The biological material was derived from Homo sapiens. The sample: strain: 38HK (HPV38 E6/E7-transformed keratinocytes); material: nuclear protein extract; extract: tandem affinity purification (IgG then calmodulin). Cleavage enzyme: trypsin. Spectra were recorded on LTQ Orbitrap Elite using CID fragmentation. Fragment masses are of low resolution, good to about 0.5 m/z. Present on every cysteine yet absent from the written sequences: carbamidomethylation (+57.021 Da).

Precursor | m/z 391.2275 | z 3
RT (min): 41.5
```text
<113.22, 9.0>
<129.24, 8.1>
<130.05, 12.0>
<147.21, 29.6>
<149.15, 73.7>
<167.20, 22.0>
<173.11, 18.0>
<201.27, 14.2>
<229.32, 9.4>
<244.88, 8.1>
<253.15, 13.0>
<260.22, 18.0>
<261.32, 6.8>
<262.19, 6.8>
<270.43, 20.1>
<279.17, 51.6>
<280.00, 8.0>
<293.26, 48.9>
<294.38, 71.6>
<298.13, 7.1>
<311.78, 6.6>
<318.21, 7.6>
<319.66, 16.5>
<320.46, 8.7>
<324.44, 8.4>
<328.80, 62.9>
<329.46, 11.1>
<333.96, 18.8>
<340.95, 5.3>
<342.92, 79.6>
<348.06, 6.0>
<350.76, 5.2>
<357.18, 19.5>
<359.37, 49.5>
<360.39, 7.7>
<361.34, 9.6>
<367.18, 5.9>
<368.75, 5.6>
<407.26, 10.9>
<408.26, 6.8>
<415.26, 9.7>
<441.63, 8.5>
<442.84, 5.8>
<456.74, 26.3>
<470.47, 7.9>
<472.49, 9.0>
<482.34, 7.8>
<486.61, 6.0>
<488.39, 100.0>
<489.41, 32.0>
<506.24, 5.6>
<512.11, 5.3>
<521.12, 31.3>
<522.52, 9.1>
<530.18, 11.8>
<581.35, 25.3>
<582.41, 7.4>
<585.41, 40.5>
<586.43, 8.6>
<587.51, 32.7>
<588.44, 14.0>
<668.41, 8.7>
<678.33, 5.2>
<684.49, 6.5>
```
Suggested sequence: QIDDIVTLVR - 0.95
Mods: none
Chemical formula: C51H90N14O17
Calculated mass: 1170.6608 Da
Share of listed intensity explained: 41%
Bonds covered: 5 of 9
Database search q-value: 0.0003
Measured neutral mass: 1170.661 Da
Residues the ladder does not order: I2-D3, T7-R10
Peak assignments: y4 at 488.39, b6^2 at 342.92, y5^2 at 294.38, b5^2 at 293.26, b5 at 585.41, y5 at 587.51, y4+i at 489.41, b3 at 357.18, b6-H2O^2 at 333.96, y5+i at 588.44, y9^2 at 522.52, b5+i at 586.43, y4^2 at 244.88, y4-H2O at 470.47, b6 at 684.49, y6^2 at 350.76